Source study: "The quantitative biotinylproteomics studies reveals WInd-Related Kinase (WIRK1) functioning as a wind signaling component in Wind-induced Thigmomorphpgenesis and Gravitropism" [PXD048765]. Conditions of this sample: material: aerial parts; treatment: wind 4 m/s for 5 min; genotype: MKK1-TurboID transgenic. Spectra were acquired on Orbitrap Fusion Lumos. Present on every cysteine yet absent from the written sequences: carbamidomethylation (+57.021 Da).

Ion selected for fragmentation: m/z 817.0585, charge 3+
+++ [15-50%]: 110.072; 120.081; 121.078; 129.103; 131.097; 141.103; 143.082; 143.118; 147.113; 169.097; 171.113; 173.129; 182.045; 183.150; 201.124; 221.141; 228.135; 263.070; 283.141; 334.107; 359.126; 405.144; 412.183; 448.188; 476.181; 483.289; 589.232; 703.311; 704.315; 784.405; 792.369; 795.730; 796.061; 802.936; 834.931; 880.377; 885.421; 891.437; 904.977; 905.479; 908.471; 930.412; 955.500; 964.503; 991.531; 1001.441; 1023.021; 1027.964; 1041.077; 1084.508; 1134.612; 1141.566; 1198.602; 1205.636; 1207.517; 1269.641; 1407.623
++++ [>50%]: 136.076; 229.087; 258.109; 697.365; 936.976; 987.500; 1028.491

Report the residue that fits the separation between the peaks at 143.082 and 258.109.
That is a gap of 115.027, so it matches aspartate (D) (residue mass 115.027).

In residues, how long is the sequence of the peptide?
It has 23 residues.

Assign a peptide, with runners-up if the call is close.
AADM(ox)ATGFTNALAGLHVNDM(ox)IQR
Certainty: 99%

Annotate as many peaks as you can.
987.500: y18++
936.976: y17++
258.109: b3+
1028.491: y8+
1023.021: y19++
834.931: y15++
405.144: b4+
334.107: int(ADM(ox))
1198.602: y10+
905.479: y17-CH4SO++ M+1
955.500: y18-CH4SO++
1269.641: y11+
904.977: y17-CH4SO++
796.061: precursor-CH4SO+++ M+1
784.405: y14++
792.369: y6+
908.471: y16++
1205.636: y11-CH4SO+
891.437: y7+
120.081: immonium F
802.936: y15-CH4SO++
964.503: y8-CH4SO+
448.188: a5+
143.082: b2+
412.183: b5-CH4SO+
1134.612: y10-CH4SO+
795.730: precursor-CH4SO+++
476.181: b5+
110.072: immonium H

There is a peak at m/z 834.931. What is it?
Peak at m/z 834.931, assigned y15++: the last 15 residues (TNALAGLHVNDMIQR), charge 2+.

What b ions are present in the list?
b2, b3, b4 and b5.